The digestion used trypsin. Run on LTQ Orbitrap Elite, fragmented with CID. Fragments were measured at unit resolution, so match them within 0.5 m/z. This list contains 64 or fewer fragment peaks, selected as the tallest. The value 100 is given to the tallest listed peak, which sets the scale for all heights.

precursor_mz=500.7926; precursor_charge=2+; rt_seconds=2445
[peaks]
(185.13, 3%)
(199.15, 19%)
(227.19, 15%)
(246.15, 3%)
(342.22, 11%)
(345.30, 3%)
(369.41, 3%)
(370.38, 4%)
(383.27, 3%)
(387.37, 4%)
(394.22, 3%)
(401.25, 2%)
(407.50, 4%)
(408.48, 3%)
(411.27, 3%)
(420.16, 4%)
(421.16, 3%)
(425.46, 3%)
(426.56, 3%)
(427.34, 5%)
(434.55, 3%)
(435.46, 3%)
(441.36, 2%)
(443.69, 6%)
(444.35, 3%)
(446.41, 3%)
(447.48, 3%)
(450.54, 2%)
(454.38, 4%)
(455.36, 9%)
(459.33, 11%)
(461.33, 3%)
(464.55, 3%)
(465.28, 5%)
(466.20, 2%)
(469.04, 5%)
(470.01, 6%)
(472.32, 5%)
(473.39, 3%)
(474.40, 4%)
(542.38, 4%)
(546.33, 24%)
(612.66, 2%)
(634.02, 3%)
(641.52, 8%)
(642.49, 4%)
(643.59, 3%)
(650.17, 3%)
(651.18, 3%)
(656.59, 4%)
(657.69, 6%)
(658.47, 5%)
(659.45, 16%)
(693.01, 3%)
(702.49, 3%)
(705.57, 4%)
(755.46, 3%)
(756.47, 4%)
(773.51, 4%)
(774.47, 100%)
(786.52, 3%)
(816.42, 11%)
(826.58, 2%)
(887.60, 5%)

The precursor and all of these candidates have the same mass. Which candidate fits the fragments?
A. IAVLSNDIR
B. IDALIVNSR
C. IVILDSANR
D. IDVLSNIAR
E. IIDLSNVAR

Answer: E

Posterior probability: 0.99
Ions assigned: 199.15 a_2; 227.19 b_2; 246.15 y_2; 342.22 b_3; 345.30 y_3; 455.36 b_4; 459.33 y_4; 542.38 b_5; 546.33 y_5; 641.52 y_6-H2O; 659.45 y_6; 755.46 b_7; 756.47 y_7-H2O; 774.47 y_7; 826.58 b_8; 887.60 y_8